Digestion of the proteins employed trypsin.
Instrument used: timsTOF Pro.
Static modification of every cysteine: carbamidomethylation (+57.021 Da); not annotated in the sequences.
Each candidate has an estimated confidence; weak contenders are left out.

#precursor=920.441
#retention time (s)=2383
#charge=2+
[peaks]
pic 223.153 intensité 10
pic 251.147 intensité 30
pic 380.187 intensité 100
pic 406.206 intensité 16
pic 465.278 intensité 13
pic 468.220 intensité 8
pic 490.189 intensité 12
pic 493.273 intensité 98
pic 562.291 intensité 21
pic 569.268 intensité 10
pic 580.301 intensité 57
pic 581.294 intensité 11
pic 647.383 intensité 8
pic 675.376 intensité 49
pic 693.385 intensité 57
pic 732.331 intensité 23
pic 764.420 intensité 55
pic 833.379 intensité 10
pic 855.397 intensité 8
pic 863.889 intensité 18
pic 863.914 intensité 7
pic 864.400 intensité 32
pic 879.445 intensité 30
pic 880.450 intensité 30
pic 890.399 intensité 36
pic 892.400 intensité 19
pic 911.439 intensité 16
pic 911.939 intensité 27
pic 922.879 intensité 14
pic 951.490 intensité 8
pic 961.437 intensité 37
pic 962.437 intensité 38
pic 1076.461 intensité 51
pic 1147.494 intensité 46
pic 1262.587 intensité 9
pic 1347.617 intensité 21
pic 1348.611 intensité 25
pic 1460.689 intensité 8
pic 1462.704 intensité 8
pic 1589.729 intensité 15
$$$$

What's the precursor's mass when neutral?
1838.867 Da, from (m/z − 1.00728) × 2.

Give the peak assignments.
406.206	y3
569.268	y4
732.331	y5
833.379	y6
890.399	y7
961.437	y8
1076.461	y9
1147.494	y10
1347.617	y12
1460.689	y13
1589.729	y14
863.889	y15++
251.147	b2
380.187	b3
493.273	b4
580.301	b5
693.385	b6
764.420	b7
879.445	b8
562.291	b5-H2O
675.376	b6-H2O
223.153	a2
465.278	a4
911.439	precursor-H2O++
880.450	b8 isotope
911.939	precursor-H2O++ isotope
962.437	y8 isotope
1348.611	y12 isotope

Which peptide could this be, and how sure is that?
IHEISLADAGTYYCVK (confidence 99%)

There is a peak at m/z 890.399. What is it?
Identity of m/z 890.399: y7 - the last 7 residues (GTYYCVK), charge 1+.

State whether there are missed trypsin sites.
It has none.

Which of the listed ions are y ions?
y3, y4, y5, y6, y7, y8, y9, y10, y12, y13, y14 and y15.